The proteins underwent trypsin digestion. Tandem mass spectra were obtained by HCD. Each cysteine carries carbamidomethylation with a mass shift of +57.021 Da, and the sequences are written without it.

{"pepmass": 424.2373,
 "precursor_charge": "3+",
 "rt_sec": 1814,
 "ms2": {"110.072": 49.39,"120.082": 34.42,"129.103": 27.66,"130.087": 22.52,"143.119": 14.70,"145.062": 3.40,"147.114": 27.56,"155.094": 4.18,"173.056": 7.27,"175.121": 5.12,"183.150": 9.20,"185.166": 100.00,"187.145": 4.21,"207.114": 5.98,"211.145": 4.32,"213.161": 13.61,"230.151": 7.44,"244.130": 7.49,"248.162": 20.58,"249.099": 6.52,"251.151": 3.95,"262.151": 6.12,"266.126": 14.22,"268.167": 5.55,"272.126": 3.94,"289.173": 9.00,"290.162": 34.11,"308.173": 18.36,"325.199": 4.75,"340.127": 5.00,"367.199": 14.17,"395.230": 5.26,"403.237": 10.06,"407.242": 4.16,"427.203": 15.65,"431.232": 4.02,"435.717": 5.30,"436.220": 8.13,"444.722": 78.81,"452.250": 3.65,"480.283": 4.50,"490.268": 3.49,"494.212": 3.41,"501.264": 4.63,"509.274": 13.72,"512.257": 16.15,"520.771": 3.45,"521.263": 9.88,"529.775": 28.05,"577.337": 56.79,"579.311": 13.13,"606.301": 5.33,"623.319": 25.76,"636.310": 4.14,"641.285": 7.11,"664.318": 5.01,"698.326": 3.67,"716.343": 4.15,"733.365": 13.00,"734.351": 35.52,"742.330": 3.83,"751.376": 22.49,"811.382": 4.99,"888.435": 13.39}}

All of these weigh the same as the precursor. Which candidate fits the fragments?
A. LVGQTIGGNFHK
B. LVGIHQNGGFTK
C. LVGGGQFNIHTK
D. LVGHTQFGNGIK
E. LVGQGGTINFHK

Which one? B, LVGIHQNGGFTK.

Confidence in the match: 99%
Peak assignments:
| m/z | ion |
|---|---|
| 110.072 | Imm-H |
| 120.082 | Imm-F |
| 129.103 | y1-H2O |
| 130.087 | y1-NH3 |
| 147.114 | y1 |
| 185.166 | a2 |
| 213.161 | b2 |
| 230.151 | y2-H2O |
| 248.162 | y2 |
| 251.151 | int. IH |
| 266.126 | int. HQ |
| 308.173 | int. GIH |
| 395.230 | y3 |
| 407.242 | int. VGIH |
| 435.717 | y8-H2O(2+) |
| 444.722 | y8(2+) |
| 452.250 | y4 |
| 501.264 | y9(2+) |
| 509.274 | y5 |
| 520.771 | y10-H2O(2+) |
| 521.263 | y10-NH3(2+) |
| 529.775 | y10(2+) |
| 579.311 | y11(2+) |
| 623.319 | y6 |
| 733.365 | y7-H2O |
| 734.351 | y7-NH3 |
| 751.376 | y7 |
| 888.435 | y8 |